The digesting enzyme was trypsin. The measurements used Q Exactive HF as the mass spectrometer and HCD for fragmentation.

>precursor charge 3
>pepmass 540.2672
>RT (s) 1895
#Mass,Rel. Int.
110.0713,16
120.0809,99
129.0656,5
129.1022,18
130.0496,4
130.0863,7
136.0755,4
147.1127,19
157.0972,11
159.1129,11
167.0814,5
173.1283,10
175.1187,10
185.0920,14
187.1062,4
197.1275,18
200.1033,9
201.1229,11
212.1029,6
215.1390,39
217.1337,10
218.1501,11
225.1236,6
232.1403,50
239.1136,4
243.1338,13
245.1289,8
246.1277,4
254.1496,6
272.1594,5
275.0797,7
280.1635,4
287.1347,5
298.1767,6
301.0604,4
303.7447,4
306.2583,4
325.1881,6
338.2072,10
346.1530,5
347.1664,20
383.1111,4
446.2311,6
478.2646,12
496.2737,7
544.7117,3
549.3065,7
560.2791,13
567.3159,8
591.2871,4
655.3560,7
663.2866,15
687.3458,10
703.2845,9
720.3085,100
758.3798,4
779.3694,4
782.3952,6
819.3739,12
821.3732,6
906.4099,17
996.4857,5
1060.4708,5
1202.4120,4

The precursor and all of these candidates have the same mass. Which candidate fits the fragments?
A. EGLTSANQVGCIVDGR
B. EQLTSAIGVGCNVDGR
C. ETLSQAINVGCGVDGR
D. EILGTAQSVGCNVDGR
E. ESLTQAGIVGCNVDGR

D
Number of matched b and y ions: 6 for A, 8 for B, 5 for C, 10 for D and 8 for E.

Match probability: 99%
Assigned peaks:
720.3085  y(7)
232.1403  y(2)
215.1390  a(2)
347.1664  y(3)
129.1022  VG-CO internal
906.4099  y(9)
663.2866  y(6)
560.2791  y(5)
243.1338  b(2)
819.3739  y(8)
157.0972  VG internal
159.1129  SV-CO internal
175.1187  y(1)
338.2072  b(3)-H2O
200.1033  AQ internal
703.2845  y(7)-NH3
567.3159  b(6)-H2O
275.0797  GCN internal
496.2737  b(5)-H2O
225.1236  b(2)-H2O
254.1496  LGT-H2O internal
446.2311  y(4)
287.1347  AQS internal
272.1594  LGT internal
187.1062  SV internal